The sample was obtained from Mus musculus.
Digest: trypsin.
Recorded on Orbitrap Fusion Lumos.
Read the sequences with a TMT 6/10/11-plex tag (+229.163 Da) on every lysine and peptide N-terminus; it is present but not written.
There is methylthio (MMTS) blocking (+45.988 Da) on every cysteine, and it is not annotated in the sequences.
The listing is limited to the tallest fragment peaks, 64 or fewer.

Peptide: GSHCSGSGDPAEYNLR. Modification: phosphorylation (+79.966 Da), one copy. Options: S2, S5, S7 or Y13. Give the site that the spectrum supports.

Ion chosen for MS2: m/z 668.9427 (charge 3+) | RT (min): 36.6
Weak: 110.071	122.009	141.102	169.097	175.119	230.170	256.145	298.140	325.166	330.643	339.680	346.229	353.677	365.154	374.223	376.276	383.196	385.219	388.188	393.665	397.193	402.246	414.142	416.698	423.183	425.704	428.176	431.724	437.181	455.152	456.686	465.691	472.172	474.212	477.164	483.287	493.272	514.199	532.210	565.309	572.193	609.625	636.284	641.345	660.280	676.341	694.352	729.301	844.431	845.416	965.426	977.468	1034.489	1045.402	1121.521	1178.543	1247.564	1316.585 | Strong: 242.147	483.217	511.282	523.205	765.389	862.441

S5 accounts for b5 2+ at 414.142, y10 at 1121.521 and y11 at 1178.543, which S7 cannot do. When tested against b3 2+ at 256.145, b2 at 374.223 and b3 at 511.282, the placement at S5 holds and the placement at S2 does not. S5, not Y13, is consistent with y5 at 694.352, y6 at 765.389 and y7 at 862.441. The modification sits at S5, so the peptide is GSHCS(+79.97)GSGDPAEYNLR.

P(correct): 0.99
Matched peaks:
ion	m/z
y7	862.441
b3	511.282
b9-H3PO4 2+	523.205
y6	765.389
y5	694.352
b3 2+	256.145
y4	565.309
y7 2+	431.724
a3	483.287
b2	374.223
b5-H3PO4 2+	365.154
b9 2+	572.193
b6-H3PO4 2+	393.665
y9	1034.489
b9-H3PO4	1045.402
y1	175.119
b7-H2O 2+	477.164
tag ion	230.170
y12-H3PO4	1247.564
y8	977.468
b4 2+	330.643
immonium H	110.071
b7-H3PO4 2+	437.181
y10	1121.521
internal PA	169.097
internal PAE	298.140
b8-H3PO4 2+	465.691
y6 2+	383.196
y11	1178.543
y7-NH3	845.416
precursor-H3PO4 3+	636.284
internal PA-CO	141.102
a2	346.229
b5 2+	414.142
b4	660.280
y5-H2O	676.341
b3-H2O	493.272
y3-NH3	385.219
b5-H3PO4	729.301
y7-H2O	844.431
y3	402.246